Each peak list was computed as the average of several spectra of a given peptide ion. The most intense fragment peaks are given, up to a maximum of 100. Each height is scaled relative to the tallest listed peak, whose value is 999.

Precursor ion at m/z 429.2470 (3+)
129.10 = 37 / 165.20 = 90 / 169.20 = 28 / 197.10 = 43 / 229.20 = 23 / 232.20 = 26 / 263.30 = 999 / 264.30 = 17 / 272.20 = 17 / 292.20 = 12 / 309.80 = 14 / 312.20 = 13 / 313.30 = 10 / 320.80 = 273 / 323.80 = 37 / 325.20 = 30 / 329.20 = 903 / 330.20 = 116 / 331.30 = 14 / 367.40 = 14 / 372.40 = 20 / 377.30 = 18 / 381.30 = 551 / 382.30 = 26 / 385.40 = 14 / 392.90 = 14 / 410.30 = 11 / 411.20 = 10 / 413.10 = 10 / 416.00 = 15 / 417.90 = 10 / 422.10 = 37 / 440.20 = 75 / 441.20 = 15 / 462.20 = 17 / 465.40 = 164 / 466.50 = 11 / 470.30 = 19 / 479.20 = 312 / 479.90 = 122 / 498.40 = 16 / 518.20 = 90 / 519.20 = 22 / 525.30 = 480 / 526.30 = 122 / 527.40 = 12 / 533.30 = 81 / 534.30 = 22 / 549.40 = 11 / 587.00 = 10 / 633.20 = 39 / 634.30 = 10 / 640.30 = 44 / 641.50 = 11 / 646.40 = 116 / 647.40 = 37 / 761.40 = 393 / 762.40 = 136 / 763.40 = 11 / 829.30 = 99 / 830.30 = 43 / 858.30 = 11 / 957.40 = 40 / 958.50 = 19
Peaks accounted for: {"232.20": "y2", "329.20": "y3", "165.20": "y3++", "525.30": "y5", "263.30": "y5++", "640.30": "y6", "320.80": "y6++", "533.30": "b5", "646.40": "b6", "323.80": "b6++", "761.40": "b7", "381.30": "b7++", "957.40": "b9", "479.20": "b9++", "372.40": "b7-H2O++", "526.30": "y5 13C", "534.30": "b5 13C", "647.40": "b6 13C", "762.40": "b7 13C", "958.50": "b9 13C"}
Ranked matches:
1. KYGLALDPVPGR, 0.99
PTMs: none | Molecular formula: C59H96N16O16 | Share of listed intensity explained: 78% | Protein: Protein bassoon (Bsn, O88778) | Location: 1686-1697 | Organism: Rattus norvegicus | Residues whose order the peaks leave open: K1-A5, P8-V9, G11-R12

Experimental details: Material from Rattus norvegicus was analysed. How were the ions fragmented? By CID. Fragment m/z values are accurate only to about 0.5.